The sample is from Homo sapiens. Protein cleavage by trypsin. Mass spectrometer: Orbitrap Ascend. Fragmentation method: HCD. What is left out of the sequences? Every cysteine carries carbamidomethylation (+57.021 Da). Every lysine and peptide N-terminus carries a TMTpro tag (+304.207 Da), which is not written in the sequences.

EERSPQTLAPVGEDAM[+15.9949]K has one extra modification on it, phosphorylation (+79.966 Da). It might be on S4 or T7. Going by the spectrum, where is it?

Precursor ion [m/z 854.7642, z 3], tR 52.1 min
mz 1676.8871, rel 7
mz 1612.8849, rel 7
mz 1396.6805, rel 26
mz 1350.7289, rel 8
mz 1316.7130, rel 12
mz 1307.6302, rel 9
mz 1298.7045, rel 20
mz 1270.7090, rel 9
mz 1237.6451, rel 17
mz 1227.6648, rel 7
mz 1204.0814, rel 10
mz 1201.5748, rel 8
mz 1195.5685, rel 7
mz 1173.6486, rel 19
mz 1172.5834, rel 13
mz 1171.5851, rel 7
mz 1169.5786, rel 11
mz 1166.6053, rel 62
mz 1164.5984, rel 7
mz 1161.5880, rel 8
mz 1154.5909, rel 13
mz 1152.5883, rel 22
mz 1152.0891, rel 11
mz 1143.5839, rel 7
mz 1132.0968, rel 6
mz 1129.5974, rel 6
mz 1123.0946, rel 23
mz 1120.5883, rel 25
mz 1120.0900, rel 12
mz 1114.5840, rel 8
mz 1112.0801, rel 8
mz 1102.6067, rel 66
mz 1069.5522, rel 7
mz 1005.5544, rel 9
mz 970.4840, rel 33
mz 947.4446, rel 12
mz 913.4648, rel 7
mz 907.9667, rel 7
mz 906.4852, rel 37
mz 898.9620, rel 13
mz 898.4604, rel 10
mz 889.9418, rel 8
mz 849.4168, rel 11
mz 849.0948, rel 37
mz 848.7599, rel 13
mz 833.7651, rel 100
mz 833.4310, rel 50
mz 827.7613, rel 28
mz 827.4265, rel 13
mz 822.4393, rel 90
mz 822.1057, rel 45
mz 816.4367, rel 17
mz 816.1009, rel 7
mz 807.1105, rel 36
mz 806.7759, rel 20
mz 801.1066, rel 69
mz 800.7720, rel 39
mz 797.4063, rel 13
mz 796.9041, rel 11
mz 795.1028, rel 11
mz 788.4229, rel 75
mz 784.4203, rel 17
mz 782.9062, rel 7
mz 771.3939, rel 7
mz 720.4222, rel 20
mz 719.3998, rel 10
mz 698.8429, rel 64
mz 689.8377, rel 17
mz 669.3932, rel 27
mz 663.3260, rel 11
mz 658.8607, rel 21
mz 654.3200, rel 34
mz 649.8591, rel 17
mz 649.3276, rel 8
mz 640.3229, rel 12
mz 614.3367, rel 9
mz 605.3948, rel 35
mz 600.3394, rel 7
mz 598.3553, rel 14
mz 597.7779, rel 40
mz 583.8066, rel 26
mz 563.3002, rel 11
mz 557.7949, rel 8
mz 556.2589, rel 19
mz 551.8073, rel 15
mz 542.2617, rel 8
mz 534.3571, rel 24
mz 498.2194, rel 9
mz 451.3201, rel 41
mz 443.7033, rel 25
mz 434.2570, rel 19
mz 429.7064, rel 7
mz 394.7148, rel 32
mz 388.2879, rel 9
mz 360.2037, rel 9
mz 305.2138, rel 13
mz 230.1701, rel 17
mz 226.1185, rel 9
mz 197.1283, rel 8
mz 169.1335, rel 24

EERS[+79.9663]PQTLAPVGEDAM[+15.9949]K, modified at S4. The assignment to S4 agrees with b4++ at 443.7033, b6++ at 556.2589 and y13+ at 1676.8871, while the assignment to T7 does not.

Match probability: 99%
Labelled peaks:
- 169.1335: internal-PV-CO
- 197.1283: internal-PV
- 226.1185: internal-PQ
- 305.2138: intact tag
- 360.2037: b3++
- 394.7148: b4-H3PO4++
- 434.2570: b1+
- 443.7033: b4++
- 451.3201: y1+
- 498.2194: internal-PVGED
- 534.3571: y2-CH4SO+
- 551.8073: y8-CH4SO++
- 556.2589: b6++
- 557.7949: b7-H3PO4++
- 563.3002: b2+
- 583.8066: y8++
- 597.7779: b7-H2O++
- 598.3553: y2+
- 605.3948: y3-CH4SO+
- 614.3367: b8-H3PO4++
- 649.8591: b9-H3PO4++
- 654.3200: b8-H2O++
- 663.3260: b8++
- 669.3932: y3+
- 689.8377: b9-H2O++
- 698.8429: b9++
- 719.3998: b3+
- 720.4222: y4-CH4SO+
- 784.4203: y4+
- 788.4229: b4-H3PO4+
- 796.9041: b11++
- 797.4063: b11++ isotope
- 822.1057: precursor-H3PO4+++
- 822.4393: precursor-H3PO4+++ isotope
- 833.4310: precursor-CH4SO+++
- 833.7651: precursor-CH4SO+++ isotope
- 848.7599: precursor-H2O+++
- 849.0948: precursor-NH3+++
- 889.9418: b13++
- 898.4604: b14-H3PO4++
- 898.9620: b14-H3PO4++ isotope
- 906.4852: y6-CH4SO+
- 913.4648: y5+
- 947.4446: b14++
- 970.4840: y6+
- 1005.5544: y7-CH4SO+
- 1069.5522: y7+
- 1102.6067: y8-CH4SO+
- 1114.5840: b7-H3PO4+
- 1166.6053: y8+
- 1173.6486: y9-CH4SO+
- 1227.6648: b8-H3PO4+
- 1237.6451: y9+
- 1298.7045: b9-H3PO4+
- 1307.6302: b8-H2O+
- 1350.7289: y10+
- 1396.6805: b9+
- 1612.8849: y13-CH4SO+
- 1676.8871: y13+